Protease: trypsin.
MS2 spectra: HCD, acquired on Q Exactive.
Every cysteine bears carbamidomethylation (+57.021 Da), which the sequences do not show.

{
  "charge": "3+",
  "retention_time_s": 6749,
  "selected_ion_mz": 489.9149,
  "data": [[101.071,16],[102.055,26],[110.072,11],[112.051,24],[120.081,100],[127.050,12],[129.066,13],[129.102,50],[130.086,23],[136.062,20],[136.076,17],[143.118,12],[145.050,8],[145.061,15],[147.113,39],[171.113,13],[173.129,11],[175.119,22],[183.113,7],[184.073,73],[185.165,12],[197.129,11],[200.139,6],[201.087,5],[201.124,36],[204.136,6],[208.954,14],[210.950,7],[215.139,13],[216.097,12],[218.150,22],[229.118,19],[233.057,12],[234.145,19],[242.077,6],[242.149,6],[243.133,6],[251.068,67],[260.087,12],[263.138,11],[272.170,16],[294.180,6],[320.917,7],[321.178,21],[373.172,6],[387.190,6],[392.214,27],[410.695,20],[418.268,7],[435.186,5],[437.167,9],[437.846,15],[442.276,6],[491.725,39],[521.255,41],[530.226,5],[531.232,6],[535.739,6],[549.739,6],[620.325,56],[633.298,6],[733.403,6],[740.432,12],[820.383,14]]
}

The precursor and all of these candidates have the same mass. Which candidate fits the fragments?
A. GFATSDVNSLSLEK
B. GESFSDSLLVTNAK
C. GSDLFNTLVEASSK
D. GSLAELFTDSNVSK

GSDLFNTLVEASSK, listed as C.

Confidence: 99%
Peaks accounted for: 147.113 (y1) | 234.145 (y2) | 321.178 (y3) | 392.214 (y4) | 521.255 (y5) | 620.325 (y6) | 733.403 (y7) | 145.061 (b2) | 260.087 (b3) | 373.172 (b4) | 129.102 (y1-H2O) | 130.086 (y1-NH3) | 127.050 (b2-H2O) | 242.077 (b3-H2O) | 387.190 (VEAS internal) | 102.055 (Imm-E) | 120.081 (Imm-F)